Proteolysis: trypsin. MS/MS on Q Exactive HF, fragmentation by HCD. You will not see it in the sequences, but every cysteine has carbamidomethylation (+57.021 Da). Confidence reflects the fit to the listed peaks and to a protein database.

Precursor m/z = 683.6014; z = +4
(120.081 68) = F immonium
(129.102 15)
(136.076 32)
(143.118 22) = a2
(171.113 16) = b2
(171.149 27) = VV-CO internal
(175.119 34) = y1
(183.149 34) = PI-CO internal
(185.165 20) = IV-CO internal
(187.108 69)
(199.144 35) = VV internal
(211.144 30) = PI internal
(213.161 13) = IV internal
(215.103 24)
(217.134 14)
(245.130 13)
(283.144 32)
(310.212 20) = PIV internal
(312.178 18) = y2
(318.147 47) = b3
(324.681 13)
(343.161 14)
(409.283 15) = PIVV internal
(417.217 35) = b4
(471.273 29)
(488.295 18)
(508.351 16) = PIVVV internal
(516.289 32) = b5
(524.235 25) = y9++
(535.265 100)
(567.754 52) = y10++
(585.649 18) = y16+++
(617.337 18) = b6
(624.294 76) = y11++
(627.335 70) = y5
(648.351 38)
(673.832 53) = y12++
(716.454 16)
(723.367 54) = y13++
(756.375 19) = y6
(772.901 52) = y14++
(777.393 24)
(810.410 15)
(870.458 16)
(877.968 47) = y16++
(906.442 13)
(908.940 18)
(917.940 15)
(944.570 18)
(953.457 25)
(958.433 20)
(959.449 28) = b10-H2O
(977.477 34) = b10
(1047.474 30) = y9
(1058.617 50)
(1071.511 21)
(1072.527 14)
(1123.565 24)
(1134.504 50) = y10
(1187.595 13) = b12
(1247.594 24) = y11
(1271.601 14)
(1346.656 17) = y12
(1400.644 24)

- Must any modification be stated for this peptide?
  Yes, the peptide is modified: oxidation on M3 and oxidation on M20.

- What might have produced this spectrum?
  GLM(ox)VVTGSESPIVVVLSGSM(ox)EPAFHR
How sure: high
Close rivals: nothing close
Likely interfering peptide: DVQTTFHEIAEEIGGM(ox)VR, 3+, precursor 683.33. Ions: 215.103 -> b2, 343.161 -> b3, 535.265 -> y5, 648.351 -> y6, 777.393 -> y7, 906.442 -> y8, 958.433 -> b8, 1071.511 -> b9, 1271.601 -> b11, 1400.644 -> b12